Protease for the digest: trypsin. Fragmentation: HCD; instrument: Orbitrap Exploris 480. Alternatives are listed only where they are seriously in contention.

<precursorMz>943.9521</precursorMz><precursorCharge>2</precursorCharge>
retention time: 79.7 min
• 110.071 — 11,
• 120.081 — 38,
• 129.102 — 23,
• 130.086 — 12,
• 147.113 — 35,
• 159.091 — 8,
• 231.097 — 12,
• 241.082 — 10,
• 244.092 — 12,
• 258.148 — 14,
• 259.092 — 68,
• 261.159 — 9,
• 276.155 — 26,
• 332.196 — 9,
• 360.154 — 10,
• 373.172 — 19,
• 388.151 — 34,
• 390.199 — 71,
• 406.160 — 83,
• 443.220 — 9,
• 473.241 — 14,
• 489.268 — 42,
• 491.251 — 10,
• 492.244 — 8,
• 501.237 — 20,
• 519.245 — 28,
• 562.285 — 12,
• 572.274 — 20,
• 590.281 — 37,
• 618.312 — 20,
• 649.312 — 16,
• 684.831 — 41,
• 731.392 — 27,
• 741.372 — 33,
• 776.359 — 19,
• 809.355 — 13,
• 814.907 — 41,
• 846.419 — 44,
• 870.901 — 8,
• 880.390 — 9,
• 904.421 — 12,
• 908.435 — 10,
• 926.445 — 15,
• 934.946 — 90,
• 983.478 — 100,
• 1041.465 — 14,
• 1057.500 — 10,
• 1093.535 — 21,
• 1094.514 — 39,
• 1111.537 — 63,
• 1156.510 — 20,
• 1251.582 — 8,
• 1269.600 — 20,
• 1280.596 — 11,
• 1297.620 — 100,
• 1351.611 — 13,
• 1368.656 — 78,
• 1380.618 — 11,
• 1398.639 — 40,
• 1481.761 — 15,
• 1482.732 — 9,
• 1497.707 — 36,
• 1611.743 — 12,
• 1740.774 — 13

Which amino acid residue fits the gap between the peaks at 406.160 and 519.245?
The difference is 113.085, which corresponds to leucine or isoleucine (L/I), residue mass 113.084.

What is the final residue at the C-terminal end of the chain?
Residue: lysine (K).

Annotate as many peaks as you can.
imm. H (110.071) | imm. F (120.081) | y1-18 (129.102) | y1-17 (130.086) | y1 (147.113) | imm. W (159.091) | a2 (231.097) | b2-18 (241.082) | internal NE (244.092) | y2-18 (258.148) | b2 (259.092) | internal FL (261.159) | y2 (276.155) | internal FLA (332.196) | y3-17 (373.172) | b3-18 (388.151) | y3 (390.199) | b3 (406.160) | y4 (489.268) | a4 (491.251) | y8^2+ (492.244) | b4-18 (501.237) | b4 (519.245) | a5 (562.285) | b5-18 (572.274) | b5 (590.281) | y5 (618.312) | y10^2+ (649.312) | y11^2+ (684.831) | y6 (731.392) | y12^2+ (741.372) | b6 (776.359) | y13^2+ (814.907) | y7 (846.419) | b14^2+ (870.901) | b7 (904.421) | prec-18^2+ (934.946) | y8 (983.478) | y9-18 (1093.535) | y9-17 (1094.514) | y9 (1111.537) | b9 (1156.510) | b10-18 (1251.582) | b10 (1269.600) | y10-17 (1280.596) | y10 (1297.620) | y11 (1368.656) | b11-18 (1380.618) | b11 (1398.639) | b12 (1497.707) | b13 (1611.743) | b14 (1740.774)

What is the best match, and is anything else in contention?
EEFLAWQHDLEVNEK (99%)

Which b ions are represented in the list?
b2, b3, b4, b5, b6, b7, b9, b10, b11, b12, b13 and b14.